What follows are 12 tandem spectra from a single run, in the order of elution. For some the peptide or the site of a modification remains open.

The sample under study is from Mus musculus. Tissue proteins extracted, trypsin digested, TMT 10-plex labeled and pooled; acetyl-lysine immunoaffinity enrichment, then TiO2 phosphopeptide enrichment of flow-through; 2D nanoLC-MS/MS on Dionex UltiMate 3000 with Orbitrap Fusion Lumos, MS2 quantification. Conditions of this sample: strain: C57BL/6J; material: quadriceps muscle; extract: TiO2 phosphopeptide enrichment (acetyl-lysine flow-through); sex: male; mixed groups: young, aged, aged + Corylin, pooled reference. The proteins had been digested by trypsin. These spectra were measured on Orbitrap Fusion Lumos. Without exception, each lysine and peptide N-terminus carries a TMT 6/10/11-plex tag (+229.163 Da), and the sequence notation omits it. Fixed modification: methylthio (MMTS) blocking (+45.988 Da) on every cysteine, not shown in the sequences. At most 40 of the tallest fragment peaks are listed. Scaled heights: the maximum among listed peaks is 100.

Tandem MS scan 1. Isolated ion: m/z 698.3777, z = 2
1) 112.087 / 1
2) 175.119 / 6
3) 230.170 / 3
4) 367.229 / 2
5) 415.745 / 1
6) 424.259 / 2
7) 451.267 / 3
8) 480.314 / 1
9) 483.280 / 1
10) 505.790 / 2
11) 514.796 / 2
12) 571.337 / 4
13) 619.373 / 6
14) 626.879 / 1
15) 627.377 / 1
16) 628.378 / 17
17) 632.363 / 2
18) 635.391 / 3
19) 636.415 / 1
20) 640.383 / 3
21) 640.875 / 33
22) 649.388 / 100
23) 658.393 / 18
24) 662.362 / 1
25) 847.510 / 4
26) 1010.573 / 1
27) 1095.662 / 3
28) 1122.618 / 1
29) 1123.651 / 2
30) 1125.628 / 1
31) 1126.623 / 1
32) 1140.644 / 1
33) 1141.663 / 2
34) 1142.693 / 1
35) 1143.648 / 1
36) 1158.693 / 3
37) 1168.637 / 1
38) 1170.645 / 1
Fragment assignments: parent-H3PO4++ at 649.388; y1 at 175.119; b5-H3PO4 at 847.510; tag ion at 230.170; y3 at 451.267; b7-H3PO4 at 1123.651; b1 at 367.229; b6-H3PO4++ at 505.790; b5-H3PO4++ at 424.259; y5-H3PO4 at 662.362; b3 at 636.415; b2 at 480.314; b6-H3PO4 at 1010.573; immonium R-NH3 at 112.087
Putative peptide: HLRQT[+79.9663]YIR [0.95]

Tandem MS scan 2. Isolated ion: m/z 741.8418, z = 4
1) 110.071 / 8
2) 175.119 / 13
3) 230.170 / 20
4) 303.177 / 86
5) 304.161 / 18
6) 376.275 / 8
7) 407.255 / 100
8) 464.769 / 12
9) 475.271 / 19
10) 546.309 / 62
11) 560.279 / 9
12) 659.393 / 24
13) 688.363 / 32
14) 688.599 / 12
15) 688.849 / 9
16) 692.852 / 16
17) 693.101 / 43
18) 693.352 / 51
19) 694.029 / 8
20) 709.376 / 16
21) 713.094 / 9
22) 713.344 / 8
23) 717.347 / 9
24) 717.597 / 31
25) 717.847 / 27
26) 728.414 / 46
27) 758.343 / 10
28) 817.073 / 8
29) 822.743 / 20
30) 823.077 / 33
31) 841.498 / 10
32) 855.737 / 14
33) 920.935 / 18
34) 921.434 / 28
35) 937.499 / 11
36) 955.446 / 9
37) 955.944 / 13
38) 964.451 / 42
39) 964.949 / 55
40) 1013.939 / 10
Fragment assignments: y2 at 303.177; b4 at 546.309; y16-H3PO4++ isotope at 964.949; b6-H3PO4 at 728.414; y16-H3PO4++ at 964.451; parent-H3PO4++++ isotope at 717.597; y15-H3PO4++ isotope at 921.434; parent-H3PO4++++ 2nd isotope at 717.847; b5 at 659.393; tag ion at 230.170; b3 at 475.271; y15-H3PO4++ at 920.935; y1 at 175.119; b15-H3PO4++ at 937.499; y7-H3PO4 at 758.343; b7-H3PO4 at 841.498; parent-H3PO4++++ at 717.347; y5 at 560.279; immonium H at 110.071
Putative peptide: SASALS[+79.9663]ISGGEEKSEHS[+79.9663]EAADQR [0.90]
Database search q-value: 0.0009

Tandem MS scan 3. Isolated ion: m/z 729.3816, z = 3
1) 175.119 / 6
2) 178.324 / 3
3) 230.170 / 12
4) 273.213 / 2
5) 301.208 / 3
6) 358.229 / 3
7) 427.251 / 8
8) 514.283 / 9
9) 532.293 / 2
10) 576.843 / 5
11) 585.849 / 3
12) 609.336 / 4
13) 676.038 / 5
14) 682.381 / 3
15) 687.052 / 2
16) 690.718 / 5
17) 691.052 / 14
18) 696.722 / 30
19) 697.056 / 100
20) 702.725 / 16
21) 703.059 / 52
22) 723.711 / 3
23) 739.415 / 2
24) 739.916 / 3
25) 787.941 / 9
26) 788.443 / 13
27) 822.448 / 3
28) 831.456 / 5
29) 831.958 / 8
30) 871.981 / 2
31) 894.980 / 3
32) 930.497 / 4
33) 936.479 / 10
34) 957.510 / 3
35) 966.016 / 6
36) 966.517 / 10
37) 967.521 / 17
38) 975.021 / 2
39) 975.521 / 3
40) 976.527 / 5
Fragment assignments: parent-H3PO4+++ at 696.722; y12++ isotope at 788.443; tag ion at 230.170; y8 at 936.479; y12++ at 787.941; b4-H3PO4 at 514.283; b3-H3PO4 at 427.251; y13++ isotope at 831.958; y1 at 175.119; y13++ at 831.456; b8-H3PO4++ at 576.843; y5 at 609.336; y10-NH3++ at 682.381; b2 at 358.229; b1 at 301.208; y11++ isotope at 739.916; parent-NH3+++ at 723.711; y13-H2O++ at 822.448; a1 at 273.213; y11++ at 739.415
Putative peptide: AGS[+79.9663]SPPSKPTEYVTAR [0.75]; alternatively AGSS[+79.9663]PPSKPTEYVTAR [0.25]
Same sequence; the site is what is uncertain.
Species: Mus musculus

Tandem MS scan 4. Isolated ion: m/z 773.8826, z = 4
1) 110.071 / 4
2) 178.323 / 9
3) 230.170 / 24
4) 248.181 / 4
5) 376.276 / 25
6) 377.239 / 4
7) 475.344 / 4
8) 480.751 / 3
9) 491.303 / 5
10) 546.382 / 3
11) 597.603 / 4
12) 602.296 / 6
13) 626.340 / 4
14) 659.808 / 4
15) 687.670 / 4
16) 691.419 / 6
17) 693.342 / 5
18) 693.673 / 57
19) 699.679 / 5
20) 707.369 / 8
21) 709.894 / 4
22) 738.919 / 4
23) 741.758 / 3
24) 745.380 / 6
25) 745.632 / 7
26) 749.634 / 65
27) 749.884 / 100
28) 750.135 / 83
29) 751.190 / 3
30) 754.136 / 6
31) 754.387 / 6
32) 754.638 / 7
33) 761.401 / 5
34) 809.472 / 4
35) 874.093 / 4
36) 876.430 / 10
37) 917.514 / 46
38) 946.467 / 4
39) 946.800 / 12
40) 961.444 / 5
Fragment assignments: y6 at 917.514; y1 at 376.276; tag ion at 230.170; b6-H3PO4 at 876.430; y15+++ at 745.380; y4 at 691.419; b5-H3PO4 at 761.401; y2 at 491.303; y9++ at 738.919; y12+++ at 626.340; b1 at 377.239
Putative peptide: FS[+79.9663]LSDDQNERDSKDPESLDK [0.50]; alternatively FSLS[+79.9663]DDQNERDSKDPESLDK [0.50]
Same sequence; the site is what is uncertain.
Species: Mus musculus

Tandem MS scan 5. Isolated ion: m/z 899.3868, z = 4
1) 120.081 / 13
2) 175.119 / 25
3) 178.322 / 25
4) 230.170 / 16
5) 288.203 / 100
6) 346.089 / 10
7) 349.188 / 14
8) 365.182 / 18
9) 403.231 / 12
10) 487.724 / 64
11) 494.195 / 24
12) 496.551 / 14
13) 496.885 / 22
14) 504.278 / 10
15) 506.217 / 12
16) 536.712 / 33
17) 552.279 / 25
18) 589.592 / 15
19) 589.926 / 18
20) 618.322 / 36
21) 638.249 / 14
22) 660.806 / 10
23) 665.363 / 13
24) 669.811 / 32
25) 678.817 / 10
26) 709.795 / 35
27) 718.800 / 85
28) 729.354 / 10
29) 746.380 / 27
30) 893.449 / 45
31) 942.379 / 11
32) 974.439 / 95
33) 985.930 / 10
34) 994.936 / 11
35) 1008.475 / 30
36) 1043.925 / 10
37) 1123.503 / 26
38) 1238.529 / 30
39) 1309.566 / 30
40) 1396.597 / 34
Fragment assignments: y2 at 288.203; b7-H3PO4 at 974.439; b11-H3PO4++ at 718.800; b7-H3PO4++ at 487.724; y7 at 893.449; y5 at 618.322; y12 at 1396.597; b7++ at 536.712; y10 at 1238.529; y8 at 1008.475; y11 at 1309.566; y6 at 746.380; y9 at 1123.503; internal-PPATAN at 552.279; y1 at 175.119; b2 at 494.195; y6-NH3++ at 365.182; tag ion at 230.170; b4 at 638.249; immonium F at 120.081; y3 at 403.231; b15-NH3++ at 942.379; y6-NH3 at 729.354; internal-DDD at 346.089; y4 at 504.278
Putative peptide: CDGSPRT[+79.9663]PPST[+79.9663]PPATANLSADDDFQNTDLR [0.55]; alternatively CDGSPRT[+79.9663]PPS[+79.9663]TPPATANLSADDDFQNTDLR [0.25]; alternatively CDGSPRT[+79.9663]PPSTPPAT[+79.9663]ANLSADDDFQNTDLR [0.10]
Same sequence; the site is what is uncertain.
Species: Mus musculus

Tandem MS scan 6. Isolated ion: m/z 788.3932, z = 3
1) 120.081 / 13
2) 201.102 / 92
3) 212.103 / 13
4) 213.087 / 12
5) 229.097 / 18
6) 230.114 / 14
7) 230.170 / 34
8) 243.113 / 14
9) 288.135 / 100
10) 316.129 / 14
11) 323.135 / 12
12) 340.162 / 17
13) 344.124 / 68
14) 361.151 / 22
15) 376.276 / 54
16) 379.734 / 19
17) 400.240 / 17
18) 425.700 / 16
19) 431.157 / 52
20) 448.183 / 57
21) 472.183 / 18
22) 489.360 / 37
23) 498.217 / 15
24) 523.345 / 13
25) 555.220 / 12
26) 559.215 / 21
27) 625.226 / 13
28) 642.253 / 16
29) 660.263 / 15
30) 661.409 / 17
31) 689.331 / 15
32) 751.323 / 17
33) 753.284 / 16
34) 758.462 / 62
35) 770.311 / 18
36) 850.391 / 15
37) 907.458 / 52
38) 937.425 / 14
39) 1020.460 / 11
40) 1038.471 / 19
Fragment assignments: y5 at 758.462; y1 at 376.276; y6 at 907.458; y2 at 489.360; tag ion at 230.170; y5++ at 379.734; b8-H2O at 1038.471; y4 at 661.409; b2-H3PO4 at 400.240; b5-H2O at 751.323; b2 at 498.217; b6-H2O at 850.391; b7-H2O at 937.425
Putative peptide: ST[+79.9663]PSSVSTVSTICPGDLK [0.70]; alternatively S[+79.9663]TPSSVSTVSTICPGDLK [0.15]
Same sequence; the site is what is uncertain.
Species: Mus musculus

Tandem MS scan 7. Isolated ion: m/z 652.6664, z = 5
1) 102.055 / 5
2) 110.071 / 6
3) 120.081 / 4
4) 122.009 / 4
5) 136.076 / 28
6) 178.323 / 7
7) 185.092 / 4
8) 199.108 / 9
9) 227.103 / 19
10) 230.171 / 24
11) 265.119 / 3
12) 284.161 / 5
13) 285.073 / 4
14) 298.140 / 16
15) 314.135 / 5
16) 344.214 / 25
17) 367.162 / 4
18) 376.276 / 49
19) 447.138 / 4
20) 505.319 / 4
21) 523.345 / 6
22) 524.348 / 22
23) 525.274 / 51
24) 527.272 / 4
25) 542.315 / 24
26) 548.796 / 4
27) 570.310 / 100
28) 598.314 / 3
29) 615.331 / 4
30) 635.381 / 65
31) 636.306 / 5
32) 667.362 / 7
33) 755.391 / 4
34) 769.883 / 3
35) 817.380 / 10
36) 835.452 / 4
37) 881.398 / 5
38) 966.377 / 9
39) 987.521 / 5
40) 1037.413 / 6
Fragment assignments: b4 at 570.310; y2 at 525.274; y1 at 376.276; immonium Y at 136.076; b2 at 344.214; tag ion at 230.171; a4 at 542.315; internal-PE at 227.103; internal-PEA at 298.140; y4 at 817.380; internal-PE-CO at 199.108; y5 at 966.377; b5 at 667.362; y6 at 1037.413; y3-H2O at 636.306; immonium E at 102.055; internal-PEAC at 447.138; b7 at 835.452
Putative peptide: GGPEPPASSEM[+15.9949]DDNSLS[+79.9663]PEACYECK [0.55]; alternatively GGPEPPAS[+79.9663]SEM[+15.9949]DDNSLSPEACYECK [0.15]; alternatively GGPEPPASS[+79.9663]EM[+15.9949]DDNSLSPEACYECK [0.10]; alternatively GGPEPPASSEM[+15.9949]DDNS[+79.9663]LSPEACYECK [0.10]
Same sequence; the site is what is uncertain.
Species: Mus musculus

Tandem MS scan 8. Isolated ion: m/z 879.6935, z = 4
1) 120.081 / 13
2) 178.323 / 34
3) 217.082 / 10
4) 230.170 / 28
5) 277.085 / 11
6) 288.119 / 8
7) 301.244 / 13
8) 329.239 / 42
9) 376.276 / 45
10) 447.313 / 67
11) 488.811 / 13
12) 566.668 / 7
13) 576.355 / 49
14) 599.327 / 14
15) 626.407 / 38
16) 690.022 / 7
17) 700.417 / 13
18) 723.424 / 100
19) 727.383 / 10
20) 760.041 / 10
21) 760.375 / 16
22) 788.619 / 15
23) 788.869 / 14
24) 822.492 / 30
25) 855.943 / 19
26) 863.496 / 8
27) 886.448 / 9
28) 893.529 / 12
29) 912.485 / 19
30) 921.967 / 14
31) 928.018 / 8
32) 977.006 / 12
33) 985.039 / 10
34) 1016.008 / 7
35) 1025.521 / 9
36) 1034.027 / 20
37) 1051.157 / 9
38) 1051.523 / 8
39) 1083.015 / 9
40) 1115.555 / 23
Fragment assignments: y4 at 723.424; y2 at 447.313; y3 at 576.355; y1 at 376.276; b1 at 329.239; b4 at 626.407; y5 at 822.492; tag ion at 230.170; b18-H3PO4++ at 1034.027; b15-H3PO4++ at 855.943; b16-H3PO4++ at 912.485; b12-H3PO4++ at 700.417; immonium F at 120.081; b7++ at 488.811; a1 at 301.244; b17-H3PO4++ at 977.006; y6 at 893.529; internal-ES at 217.082; b18++ at 1083.015; internal-SEA at 288.119
Putative peptide: VPTVPPRPGS[+79.9663]SLSGS[+79.9663]IENLESEAVFEAK [0.30]; alternatively VPTVPPRPGSS[+79.9663]LSGS[+79.9663]IENLESEAVFEAK [0.25]; alternatively VPTVPPRPGSS[+79.9663]LS[+79.9663]GSIENLESEAVFEAK [0.20]; alternatively VPTVPPRPGS[+79.9663]SLS[+79.9663]GSIENLESEAVFEAK [0.20]
Same sequence; the site is what is uncertain.
Species: Mus musculus

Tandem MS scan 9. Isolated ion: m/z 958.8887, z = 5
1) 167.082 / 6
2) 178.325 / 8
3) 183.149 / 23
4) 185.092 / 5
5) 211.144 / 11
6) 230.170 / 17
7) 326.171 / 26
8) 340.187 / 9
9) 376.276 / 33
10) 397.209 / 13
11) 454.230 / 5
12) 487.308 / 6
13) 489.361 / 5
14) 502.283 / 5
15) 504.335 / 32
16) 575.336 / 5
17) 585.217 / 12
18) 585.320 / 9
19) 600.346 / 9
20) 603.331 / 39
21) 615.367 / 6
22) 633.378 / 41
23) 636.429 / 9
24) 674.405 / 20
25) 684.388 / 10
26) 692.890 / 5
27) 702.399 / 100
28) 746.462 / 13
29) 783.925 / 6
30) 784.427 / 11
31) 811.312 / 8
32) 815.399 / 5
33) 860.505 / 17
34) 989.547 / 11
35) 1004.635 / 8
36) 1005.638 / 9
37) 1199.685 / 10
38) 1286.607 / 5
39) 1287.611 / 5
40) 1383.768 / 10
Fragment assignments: b5 at 702.399; y3 at 633.378; b4 at 603.331; y1 at 376.276; y2 at 504.335; internal-EPV at 326.171; internal-LP-CO at 183.149; a5 at 674.405; y5 at 860.505; tag ion at 230.170; internal-PIDA at 397.209; y4 at 746.462; y6 at 989.547; internal-LP at 211.144; y8 at 1199.685; b5-H2O at 684.388; y10 at 1383.768; b4-H2O at 585.320; internal-PLE at 340.187; y8++ at 600.346; y2-NH3 at 487.308; internal-PS-H2O at 167.082; y3-H2O at 615.367; internal-PLEN at 454.230; a4 at 575.336; b11-H3PO4 isotope at 1287.611; internal-PS at 185.092; b3 at 502.283; b11-H3PO4 at 1286.607
Putative peptide: GQSTVPPCTAS[+79.9663]PEPVKAAEQM[+15.9949]STLPIDAPSPLENLEQK [0.60]; alternatively GQSTVPPCTASPEPVKAAEQM[+15.9949]S[+79.9663]TLPIDAPSPLENLEQK [0.10]; alternatively GQSTVPPCT[+79.9663]ASPEPVKAAEQM[+15.9949]STLPIDAPSPLENLEQK [0.10]; alternatively GQSTVPPCTASPEPVKAAEQM[+15.9949]ST[+79.9663]LPIDAPSPLENLEQK [0.05]
Same sequence; the site is what is uncertain.
Species: Mus musculus

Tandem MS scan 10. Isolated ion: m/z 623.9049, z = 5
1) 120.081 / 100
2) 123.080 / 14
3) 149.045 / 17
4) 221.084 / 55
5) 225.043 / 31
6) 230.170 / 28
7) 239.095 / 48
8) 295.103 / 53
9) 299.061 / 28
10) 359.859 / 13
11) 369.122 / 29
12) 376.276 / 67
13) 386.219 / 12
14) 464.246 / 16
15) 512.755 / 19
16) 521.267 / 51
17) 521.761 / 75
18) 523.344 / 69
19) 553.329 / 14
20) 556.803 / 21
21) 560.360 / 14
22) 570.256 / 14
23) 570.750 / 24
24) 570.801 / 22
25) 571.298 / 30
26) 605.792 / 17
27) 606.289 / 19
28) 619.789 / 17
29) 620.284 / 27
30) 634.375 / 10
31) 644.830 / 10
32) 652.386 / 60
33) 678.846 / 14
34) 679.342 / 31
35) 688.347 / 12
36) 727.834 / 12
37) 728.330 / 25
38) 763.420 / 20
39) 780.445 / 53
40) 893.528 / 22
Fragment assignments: immonium F at 120.081; y2 at 523.344; y1 at 376.276; y3 at 652.386; y4 at 780.445; b9-H3PO4++ at 521.267; b10-H3PO4++ isotope at 571.298; tag ion at 230.170; b12-NH3++ at 728.330; b10-H3PO4++ at 570.801; y5 at 893.528; y4-NH3 at 763.420; b10++ at 619.789; b8-H3PO4++ at 464.246; b9++ at 570.256; b6++ at 386.219; b12-H2O++ at 727.834; y3-H2O at 634.375
Putative peptide: RAGAEGS[+79.9663]SNVFSMFDQTQIQEFK [0.45]; alternatively RAGAEGSS[+79.9663]NVFSMFDQTQIQEFK [0.45]
Same sequence; the site is what is uncertain.
Species: Mus musculus

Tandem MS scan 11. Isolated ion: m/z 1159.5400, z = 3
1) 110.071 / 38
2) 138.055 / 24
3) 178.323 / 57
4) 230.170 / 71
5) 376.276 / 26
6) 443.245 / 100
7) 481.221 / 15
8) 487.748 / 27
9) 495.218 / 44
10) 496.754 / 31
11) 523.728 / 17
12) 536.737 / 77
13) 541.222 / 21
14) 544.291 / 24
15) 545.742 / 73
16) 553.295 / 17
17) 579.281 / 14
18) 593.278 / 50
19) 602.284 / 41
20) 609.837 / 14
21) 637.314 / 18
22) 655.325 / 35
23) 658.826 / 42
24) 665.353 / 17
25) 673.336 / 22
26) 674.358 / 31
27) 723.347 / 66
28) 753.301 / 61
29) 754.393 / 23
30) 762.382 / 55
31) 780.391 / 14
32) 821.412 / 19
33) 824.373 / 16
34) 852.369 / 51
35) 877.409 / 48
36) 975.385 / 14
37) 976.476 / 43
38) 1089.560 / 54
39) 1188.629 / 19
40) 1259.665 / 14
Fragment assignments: b3-H3PO4 at 443.245; b8-H2O++ at 536.737; b8++ at 545.742; tag ion at 230.170; b11++ at 723.347; b5 at 753.301; y5-H3PO4 at 762.382; y8-H3PO4 at 1089.560; b6 at 852.369; b9-H2O++ at 593.278; y6-H3PO4 at 877.409; b7++ at 495.218; y7-H3PO4 at 976.476; b10++ at 658.826; b9++ at 602.284; immonium H at 110.071; b5-H3PO4 at 655.325; b8-H3PO4++ at 496.754; b11-H3PO4++ at 674.358; b6-H3PO4 at 754.393; b3 at 541.222; y9-H3PO4 at 1188.629; b13-H2O++ at 821.412; b9-H3PO4++ at 553.295; a6 at 824.373; b10-H3PO4++ at 609.837; y6 at 975.385; y10-H3PO4 at 1259.665
Putative peptide: GSS[+79.9663]PDVHTLLEITEESDAVLVDKS[+79.9663]DSD [0.55]; alternatively GSS[+79.9663]PDVHTLLEITEESDAVLVDKSDS[+79.9663]D [0.30]; alternatively GS[+79.9663]SPDVHTLLEITEESDAVLVDKS[+79.9663]DSD [0.10]
Same sequence; the site is what is uncertain.
Species: Mus musculus

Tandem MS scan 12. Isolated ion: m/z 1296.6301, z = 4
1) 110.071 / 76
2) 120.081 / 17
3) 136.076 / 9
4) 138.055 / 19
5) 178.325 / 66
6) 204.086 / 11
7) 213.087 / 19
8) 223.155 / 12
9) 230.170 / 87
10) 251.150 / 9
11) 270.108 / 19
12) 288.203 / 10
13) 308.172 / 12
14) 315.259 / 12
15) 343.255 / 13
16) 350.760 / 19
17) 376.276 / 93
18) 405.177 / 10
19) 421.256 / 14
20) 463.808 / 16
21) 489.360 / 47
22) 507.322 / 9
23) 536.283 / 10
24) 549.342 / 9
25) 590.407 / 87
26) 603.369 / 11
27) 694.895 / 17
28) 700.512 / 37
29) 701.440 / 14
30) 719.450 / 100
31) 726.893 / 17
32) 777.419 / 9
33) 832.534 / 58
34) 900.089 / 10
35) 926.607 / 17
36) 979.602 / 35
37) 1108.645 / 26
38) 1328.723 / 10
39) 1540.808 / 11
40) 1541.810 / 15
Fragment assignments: y4 at 719.450; y1 at 376.276; y3 at 590.407; tag ion at 230.170; immonium H at 110.071; y5 at 832.534; y2 at 489.360; b2 at 700.512; y6 at 979.602; y7 at 1108.645; internal-PDG at 270.108; b2++ at 350.760; internal-DP at 213.087; b4 at 926.607; immonium F at 120.081; b4++ at 463.808; y11 isotope at 1541.810; internal-GIHI at 421.256; y4-H2O at 701.440; b1 at 343.255; internal-GIH at 308.172; a1 at 315.259; internal-IH-CO at 223.155; y11 at 1540.808; b18+++ at 900.089; y9 at 1328.723; b5++ at 507.322; internal-IH at 251.150; immonium Y at 136.076
Putative peptide: LKPESMYET[+79.9663]WEDDLDGIHIVAFAEEADPDGYEFLETLK [0.60]; alternatively LKPESMY[+79.9663]ETWEDDLDGIHIVAFAEEADPDGYEFLETLK [0.15]; alternatively LKPES[+79.9663]MYETWEDDLDGIHIVAFAEEADPDGYEFLETLK [0.15]
Same sequence; the site is what is uncertain.
Species: Mus musculus